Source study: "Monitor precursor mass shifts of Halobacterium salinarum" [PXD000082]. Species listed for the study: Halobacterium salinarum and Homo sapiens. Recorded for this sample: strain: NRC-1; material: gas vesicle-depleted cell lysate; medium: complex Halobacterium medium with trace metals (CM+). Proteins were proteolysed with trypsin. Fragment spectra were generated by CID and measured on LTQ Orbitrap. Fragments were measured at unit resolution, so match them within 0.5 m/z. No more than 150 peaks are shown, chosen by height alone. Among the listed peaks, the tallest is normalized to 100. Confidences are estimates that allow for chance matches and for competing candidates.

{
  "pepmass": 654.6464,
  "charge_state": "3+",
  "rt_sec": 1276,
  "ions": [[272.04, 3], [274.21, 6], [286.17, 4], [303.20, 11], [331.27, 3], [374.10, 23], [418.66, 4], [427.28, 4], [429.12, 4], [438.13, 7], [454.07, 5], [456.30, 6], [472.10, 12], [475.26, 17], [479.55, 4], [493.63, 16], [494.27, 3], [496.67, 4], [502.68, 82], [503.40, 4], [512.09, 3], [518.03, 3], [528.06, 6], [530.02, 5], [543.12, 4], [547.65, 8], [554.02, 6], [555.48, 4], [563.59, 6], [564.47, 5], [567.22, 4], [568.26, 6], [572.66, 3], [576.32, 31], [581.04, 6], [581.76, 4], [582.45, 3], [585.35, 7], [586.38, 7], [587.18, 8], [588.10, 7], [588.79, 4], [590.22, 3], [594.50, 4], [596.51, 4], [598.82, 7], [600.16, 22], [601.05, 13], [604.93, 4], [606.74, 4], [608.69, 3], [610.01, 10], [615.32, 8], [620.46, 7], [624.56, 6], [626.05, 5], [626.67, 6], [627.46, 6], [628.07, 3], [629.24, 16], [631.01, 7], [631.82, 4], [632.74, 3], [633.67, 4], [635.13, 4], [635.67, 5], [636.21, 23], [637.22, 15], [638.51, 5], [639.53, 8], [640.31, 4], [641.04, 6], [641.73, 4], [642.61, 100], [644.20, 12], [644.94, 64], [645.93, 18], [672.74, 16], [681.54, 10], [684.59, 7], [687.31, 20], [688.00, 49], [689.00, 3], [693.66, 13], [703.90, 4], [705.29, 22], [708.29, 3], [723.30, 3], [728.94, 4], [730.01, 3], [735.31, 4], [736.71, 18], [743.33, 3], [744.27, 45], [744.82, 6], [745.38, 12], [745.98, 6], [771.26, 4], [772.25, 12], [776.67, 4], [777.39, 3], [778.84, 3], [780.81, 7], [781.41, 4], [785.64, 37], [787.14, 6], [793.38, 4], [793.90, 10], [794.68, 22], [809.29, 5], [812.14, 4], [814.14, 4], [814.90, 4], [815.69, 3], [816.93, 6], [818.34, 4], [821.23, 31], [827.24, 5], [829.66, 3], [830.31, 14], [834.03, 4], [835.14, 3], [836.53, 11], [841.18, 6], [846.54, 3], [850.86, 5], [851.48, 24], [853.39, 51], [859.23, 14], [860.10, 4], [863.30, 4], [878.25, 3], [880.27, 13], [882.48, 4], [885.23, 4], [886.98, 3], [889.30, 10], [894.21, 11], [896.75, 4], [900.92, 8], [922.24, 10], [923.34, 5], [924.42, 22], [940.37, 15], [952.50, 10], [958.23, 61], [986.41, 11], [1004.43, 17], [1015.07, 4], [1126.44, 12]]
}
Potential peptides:
* ALSEAGAGSDVPAMETTAQR (confidence 0.99)
Modifications: none
Elemental formula: C79H132N24O32S
Theoretical neutral mass: 1960.9160 Da
Explained intensity: 35%
Bonds covered: 13 of 19
From protein: Acyl-CoA dehydrogenase (acd4, Q9HRI6)
Position in protein: 141-160
Species: Halobacterium salinarum
Peak labels:
y(9)++ 502.68
b(11)+ 958.23
b(9)+ or b(16)++ 744.27
b(18)-H2O++ 821.23
y(5)+ 576.32
y(3)+ 374.10
y(6)+ 705.29
b(17)++ 794.68
b(7)+ 600.16
y(6)-H2O+ 687.31
y(4)+ 475.26
y(9)+ 1004.43
b(14)++ or a(8)+ 629.24
b(11)-H2O+ 940.37
b(18)++ 830.31
b(10)+ 859.23
b(15)++ 693.66
b(5)+ 472.10
b(13)+ 1126.44
y(7)+ 836.53
y(2)+ 303.20
y(9)-H2O+ 986.41
b(19)++ 894.21
y(18)++ or y(8)-H2O+ 889.30
y(11)++ 610.01
b(10)+ isotope 860.10
b(3)+ 272.04